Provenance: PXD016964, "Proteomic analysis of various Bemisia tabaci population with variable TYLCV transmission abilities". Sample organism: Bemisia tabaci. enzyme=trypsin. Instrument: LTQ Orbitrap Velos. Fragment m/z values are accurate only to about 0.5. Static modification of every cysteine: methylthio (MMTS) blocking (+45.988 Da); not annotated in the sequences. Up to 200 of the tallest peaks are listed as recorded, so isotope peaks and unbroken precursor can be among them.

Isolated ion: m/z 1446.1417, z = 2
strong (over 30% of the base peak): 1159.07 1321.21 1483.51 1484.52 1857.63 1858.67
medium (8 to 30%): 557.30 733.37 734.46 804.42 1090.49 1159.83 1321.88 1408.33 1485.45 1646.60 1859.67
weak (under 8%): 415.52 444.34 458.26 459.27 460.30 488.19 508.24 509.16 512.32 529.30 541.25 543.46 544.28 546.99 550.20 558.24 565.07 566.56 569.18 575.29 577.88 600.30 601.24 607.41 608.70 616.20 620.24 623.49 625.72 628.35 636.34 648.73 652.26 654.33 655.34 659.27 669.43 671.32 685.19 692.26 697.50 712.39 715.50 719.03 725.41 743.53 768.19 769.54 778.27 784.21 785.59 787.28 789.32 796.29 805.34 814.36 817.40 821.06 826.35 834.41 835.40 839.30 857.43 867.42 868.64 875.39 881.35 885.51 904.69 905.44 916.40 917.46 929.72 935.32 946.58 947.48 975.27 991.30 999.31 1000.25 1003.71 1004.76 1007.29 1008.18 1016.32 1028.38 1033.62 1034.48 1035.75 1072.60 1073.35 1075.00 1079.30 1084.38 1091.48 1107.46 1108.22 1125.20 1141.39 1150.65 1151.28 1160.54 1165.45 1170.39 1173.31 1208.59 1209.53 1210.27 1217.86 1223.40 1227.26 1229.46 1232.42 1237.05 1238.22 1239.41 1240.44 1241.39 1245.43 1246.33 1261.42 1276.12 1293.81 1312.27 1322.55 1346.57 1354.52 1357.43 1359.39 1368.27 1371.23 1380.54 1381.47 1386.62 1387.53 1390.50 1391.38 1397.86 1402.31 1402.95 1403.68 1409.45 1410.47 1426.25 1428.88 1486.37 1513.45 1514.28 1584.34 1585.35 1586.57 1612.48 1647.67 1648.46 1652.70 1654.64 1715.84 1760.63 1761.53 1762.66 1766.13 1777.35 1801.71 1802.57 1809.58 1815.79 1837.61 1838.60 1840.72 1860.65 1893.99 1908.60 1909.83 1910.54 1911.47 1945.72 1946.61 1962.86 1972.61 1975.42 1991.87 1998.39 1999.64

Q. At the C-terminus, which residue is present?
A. Arginine, written R.

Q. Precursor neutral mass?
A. Computed: 2890.269 Da. Method: (m/z − 1.00728) × 2.

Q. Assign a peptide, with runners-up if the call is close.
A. SYPAGVPAAACPNYPFCGSAAAPAGYVAR
Reliability: almost certain, 99%

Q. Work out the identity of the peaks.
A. b_5-H2O (458.26), b_5-H2O isotope (459.27), b_6-H2O (557.30), b_6-H2O isotope (558.24), y_6 (636.34), y_7 (733.37), y_7 isotope (734.46), y_8 (804.42), y_8 isotope (805.34), y_9 (875.39), b_10 (885.51), y_10 (946.58), y_10 isotope (947.48), b_11-H2O (1016.32), y_11 (1033.62), b_11 (1034.48), y_12 (1090.49), y_12 isotope (1091.48), y_23^2 (1159.07), y_24^2 (1208.59), y_25^2 (1237.05), y_13 (1239.41), y_13 isotope (1240.44), b_13 (1245.43), y_27^2 (1321.21), b_14-H2O (1390.50), b_14 (1408.33), b_14 isotope (1409.45), y_15 (1483.51), y_15 isotope (1484.52), y_16 (1646.60), y_16 isotope (1647.67), b_16 (1652.70), y_18 (1857.63), b_20-NH3 (1999.64)

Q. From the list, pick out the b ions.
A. b10, b11, b13, b14 and b16.